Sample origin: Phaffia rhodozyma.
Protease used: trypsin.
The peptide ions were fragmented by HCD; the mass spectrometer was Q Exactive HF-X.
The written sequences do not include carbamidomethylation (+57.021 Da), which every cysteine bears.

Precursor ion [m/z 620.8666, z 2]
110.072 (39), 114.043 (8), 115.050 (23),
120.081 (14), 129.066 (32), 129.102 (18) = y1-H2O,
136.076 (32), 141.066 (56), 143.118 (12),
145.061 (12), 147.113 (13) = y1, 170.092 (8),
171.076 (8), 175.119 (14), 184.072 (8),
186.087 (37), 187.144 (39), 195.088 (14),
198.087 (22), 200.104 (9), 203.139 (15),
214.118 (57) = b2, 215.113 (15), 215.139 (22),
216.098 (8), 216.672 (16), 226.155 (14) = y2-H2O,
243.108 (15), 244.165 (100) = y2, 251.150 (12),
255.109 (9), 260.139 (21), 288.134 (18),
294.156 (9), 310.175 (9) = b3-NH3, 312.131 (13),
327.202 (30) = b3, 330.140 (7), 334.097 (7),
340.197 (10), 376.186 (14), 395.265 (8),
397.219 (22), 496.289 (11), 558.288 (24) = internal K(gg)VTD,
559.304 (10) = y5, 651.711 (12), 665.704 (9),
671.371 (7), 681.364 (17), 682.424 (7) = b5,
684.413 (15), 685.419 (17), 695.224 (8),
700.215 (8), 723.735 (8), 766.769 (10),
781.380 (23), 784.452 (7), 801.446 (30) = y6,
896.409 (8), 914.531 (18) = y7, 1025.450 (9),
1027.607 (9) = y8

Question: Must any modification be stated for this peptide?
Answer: Affirmative: a diglycine remnant of ubiquitin on K5.

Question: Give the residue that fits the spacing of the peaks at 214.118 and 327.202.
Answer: Taking the difference yields 113.084, in agreement with leucine or isoleucine (L/I), residue mass 113.084.

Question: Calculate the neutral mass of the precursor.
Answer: Take the m/z, subtract 1.00728, multiply what remains by 2, and you get 1239.719 Da.

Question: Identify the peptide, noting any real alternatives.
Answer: VNLIK(gg)VTDPK
Match confidence: secure

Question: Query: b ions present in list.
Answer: b2, b3 and b5.

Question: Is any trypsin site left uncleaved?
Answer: Count: 0.